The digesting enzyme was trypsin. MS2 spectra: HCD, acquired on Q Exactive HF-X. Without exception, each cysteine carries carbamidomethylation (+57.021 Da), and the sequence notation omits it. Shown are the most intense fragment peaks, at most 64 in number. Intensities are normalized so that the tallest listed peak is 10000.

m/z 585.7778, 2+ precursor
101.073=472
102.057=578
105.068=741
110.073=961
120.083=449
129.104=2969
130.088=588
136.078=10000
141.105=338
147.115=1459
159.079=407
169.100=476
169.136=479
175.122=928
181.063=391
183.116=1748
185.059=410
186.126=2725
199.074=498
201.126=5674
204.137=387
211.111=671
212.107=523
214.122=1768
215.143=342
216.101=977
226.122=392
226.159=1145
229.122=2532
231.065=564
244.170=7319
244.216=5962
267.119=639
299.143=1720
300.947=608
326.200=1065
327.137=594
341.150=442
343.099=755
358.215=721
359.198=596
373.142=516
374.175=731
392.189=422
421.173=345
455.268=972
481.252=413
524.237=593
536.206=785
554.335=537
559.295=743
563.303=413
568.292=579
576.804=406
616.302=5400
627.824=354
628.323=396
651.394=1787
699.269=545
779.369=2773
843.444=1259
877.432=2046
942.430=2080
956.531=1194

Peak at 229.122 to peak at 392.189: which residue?
A residue mass of 163.063, that of tyrosine (Y), matches the observed gap of 163.067.

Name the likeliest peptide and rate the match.
* EVYYGAEDPK 0.99

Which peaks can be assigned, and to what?
147.115 (y1); 244.170 (y2); 359.198 (y3); 616.302 (y6); 779.369 (y7); 942.430 (y8); 229.122 (b2); 392.189 (b3); 129.104 (y1-H2O); 130.088 (y1-NH3); 226.159 (y2-H2O); 211.111 (b2-H2O); 374.175 (b3-H2O); 102.057 (a1); 201.126 (a2); 299.143 (internal YY-CO); 327.137 (internal YY); 373.142 (internal GAED); 136.078 (immonium Y)

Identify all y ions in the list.
y1, y2, y3, y6, y7 and y8.

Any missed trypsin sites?
No site was missed.

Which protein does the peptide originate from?
tRNA-specific adenosine deaminase (tadA, A0A5E9H613, Carnobacterium divergens), residues 100 to 109.

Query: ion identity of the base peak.
Ion: immonium Y. m/z: 136.078. Corresponds to the immonium ion of tyrosine.